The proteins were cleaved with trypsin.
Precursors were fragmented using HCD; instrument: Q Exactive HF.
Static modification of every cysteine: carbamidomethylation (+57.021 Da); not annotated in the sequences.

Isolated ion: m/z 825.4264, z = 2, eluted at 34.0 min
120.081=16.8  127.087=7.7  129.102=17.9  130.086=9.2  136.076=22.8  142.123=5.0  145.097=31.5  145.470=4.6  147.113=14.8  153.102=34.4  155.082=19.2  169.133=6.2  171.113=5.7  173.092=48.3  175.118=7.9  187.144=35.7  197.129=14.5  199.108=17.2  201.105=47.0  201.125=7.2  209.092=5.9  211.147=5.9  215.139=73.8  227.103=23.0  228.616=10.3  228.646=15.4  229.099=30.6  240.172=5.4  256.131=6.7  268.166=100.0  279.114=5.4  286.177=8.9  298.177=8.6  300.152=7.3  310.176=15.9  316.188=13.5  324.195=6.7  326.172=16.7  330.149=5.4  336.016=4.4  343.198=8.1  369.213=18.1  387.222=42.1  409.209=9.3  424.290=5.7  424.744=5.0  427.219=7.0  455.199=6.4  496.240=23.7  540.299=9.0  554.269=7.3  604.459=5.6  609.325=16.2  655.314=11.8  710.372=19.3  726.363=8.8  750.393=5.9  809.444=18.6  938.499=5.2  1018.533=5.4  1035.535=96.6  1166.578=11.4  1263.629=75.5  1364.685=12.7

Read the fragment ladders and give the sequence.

Since the precursor at m/z 825.4264 has charge 2+, its neutral mass is 1648.838 Da.

y series, read from the C-terminus, starting from water plus a proton (19.018):
y1 147.113: +128.095 = K
y2 310.176: +163.063 = Y
y? 496.240: +186.064 = a gap that may be W, or A + D, or E + G (this step gives no order)
y? 609.325: +113.085 = L/I
y? 710.372: +101.047 = T
y? 809.444: +99.072 = V
y? 1035.535: +226.091 = a gap that may be E + P (this step gives no order)
y? 1166.578: +131.043 = M
y? 1263.629: +97.051 = P
y? 1364.685: +101.056 = T
Subtract the last y ion from the whole peptide (MH+): 285.16 = a gap that may be E + R, or V + W (this step gives no order)

Reading the b ions from the N-terminus, with a proton (1.007) as the start:
b2 173.092: +172.085 = a gap that may be A + T (this step gives no order)
b3 286.177: +113.085 = L/I
b4 387.222: +101.045 = T

Partial sequence: <172.085>LTPM<226.091>VTL<186.064>YK. Any L could be I.

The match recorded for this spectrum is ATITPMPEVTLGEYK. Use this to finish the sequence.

172.085 Da is AT, whose residues add up to 172.085.
226.091 Da is PE, whose residues add up to 226.095.
186.064 Da is GE, whose residues add up to 186.064.
The whole peptide comes to 1648.838 Da, against 1648.838 measured.

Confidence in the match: firm, 99%
Peaks accounted for: {"y1 +K": 147.113, "y2 +Y": 310.176, "y4 +GE": 496.240, "y5 +L": 609.325, "y6 +T": 710.372, "y7 +V": 809.444, "y9 +PE": 1035.535, "y10 +M": 1166.578, "y11 +P": 1263.629, "y12 +T": 1364.685, "b2 +AT": 173.092, "b3 +I": 286.177, "b4 +T": 387.222, "y1-H2O": 129.102, "y1-NH3": 130.086, "b2-H2O": 155.082, "b3-H2O": 268.166, "b4-H2O": 369.213, "a2": 145.097, "int LG": 171.113, "int TI-CO": 187.144, "int TI-H2O": 197.129, "int TP": 199.108, "int PM-CO": 201.105, "int VT": 201.125, "int PE-H2O": 209.092, "int TI": 215.139, "int PE": 227.103, "int PM": 229.099, "int TIT-H2O": 298.177, "int TIT": 316.188, "int PEV": 326.172, "int TPM": 330.149, "int PEVT": 427.219, "int PMPE": 455.199, "int PEVTL": 540.299, "int PMPEV": 554.269, "int PMPEVT": 655.314, "Y immonium": 136.076}